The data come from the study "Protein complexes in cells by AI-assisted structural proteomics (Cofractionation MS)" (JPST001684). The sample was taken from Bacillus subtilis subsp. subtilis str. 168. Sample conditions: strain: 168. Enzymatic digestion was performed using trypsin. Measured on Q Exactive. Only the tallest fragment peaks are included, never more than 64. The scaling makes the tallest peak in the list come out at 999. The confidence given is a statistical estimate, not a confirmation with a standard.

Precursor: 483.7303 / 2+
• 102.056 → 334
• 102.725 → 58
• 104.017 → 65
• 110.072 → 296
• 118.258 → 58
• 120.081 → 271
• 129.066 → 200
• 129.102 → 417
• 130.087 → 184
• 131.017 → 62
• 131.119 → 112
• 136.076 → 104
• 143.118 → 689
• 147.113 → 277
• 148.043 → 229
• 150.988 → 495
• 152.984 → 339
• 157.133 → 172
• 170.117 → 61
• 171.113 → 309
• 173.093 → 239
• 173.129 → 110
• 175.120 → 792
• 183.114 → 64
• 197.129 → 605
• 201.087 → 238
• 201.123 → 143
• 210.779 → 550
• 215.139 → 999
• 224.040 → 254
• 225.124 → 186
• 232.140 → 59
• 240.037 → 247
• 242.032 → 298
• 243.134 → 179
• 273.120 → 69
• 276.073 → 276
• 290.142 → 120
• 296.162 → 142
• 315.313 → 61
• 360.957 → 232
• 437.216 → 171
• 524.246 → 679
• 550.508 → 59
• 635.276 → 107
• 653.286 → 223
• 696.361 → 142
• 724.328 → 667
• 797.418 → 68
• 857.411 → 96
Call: EIAESFDR - 99%
Modified residues: none; Formula: C41H63N11O16; Calculated mass: 965.4454 Da; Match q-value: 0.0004; Protein: Uncharacterized zinc protease YmxG (ymxG, Q04805); Protein's organism: Bacillus subtilis; Neutral mass: 965.446 Da
Peak assignments: 102.056 a1, 120.081 imm. F, 175.120 y1, 215.139 a2, 225.124 b2-H2O, 243.134 b2, 273.120 y2-NH3, 290.142 y2, 296.162 b3-H2O, 437.216 y3, 524.246 y4, 635.276 y5-H2O, 653.286 y5, 724.328 y6